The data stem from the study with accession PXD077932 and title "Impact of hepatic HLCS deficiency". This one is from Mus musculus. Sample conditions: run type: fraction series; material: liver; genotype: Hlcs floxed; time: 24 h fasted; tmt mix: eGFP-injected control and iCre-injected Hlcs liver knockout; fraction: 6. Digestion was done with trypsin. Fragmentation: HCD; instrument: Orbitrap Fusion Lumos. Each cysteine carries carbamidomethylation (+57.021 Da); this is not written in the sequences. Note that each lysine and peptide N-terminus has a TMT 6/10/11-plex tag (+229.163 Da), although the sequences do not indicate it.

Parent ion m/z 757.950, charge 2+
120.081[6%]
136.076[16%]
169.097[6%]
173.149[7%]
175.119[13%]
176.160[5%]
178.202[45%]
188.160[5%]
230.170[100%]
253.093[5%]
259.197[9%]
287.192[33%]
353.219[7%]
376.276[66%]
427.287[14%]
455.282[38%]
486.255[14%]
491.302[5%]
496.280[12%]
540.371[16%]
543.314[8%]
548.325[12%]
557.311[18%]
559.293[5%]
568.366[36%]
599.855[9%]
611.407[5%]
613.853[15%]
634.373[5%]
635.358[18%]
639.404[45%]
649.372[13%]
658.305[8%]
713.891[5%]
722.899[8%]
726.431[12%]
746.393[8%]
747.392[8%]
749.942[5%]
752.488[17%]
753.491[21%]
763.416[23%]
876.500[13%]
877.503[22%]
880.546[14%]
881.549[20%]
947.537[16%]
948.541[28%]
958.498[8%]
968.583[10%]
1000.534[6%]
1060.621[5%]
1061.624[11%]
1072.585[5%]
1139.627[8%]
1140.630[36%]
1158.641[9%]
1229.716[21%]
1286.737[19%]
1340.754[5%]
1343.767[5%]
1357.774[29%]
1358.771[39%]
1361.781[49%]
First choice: GPALAIQSGDK
Probability: 0.99
Mods: only the fixed ones
Formula: C61[13C]8H117N15[15N]2O20
Monoisotopic mass: 1513.8870 Da
Bonds covered: 9 of 10
Measured neutral mass: 1513.885 Da
Residues whose order the peaks leave open: P2-A3
Ions assigned:
| m/z | ion |
|---|---|
| 230.17 | whole tag |
| 259.20 | a1 |
| 287.19 | b1 |
| 353.22 | PALA internal |
| 376.28 | y1 |
| 427.29 | a3 |
| 455.28 | b3 |
| 491.30 | y2 |
| 540.37 | a4 |
| 548.33 | y3 |
| 568.37 | b4 |
| 611.41 | a5 |
| 635.36 | y4 |
| 639.40 | b5 |
| 746.39 | y5-NH3 |
| 752.49 | b6 |
| 763.42 | y5 |
| 876.50 | y6 |
| 880.55 | b7 |
| 947.54 | y7 |
| 1060.62 | y8 |
| 1139.63 | b10 |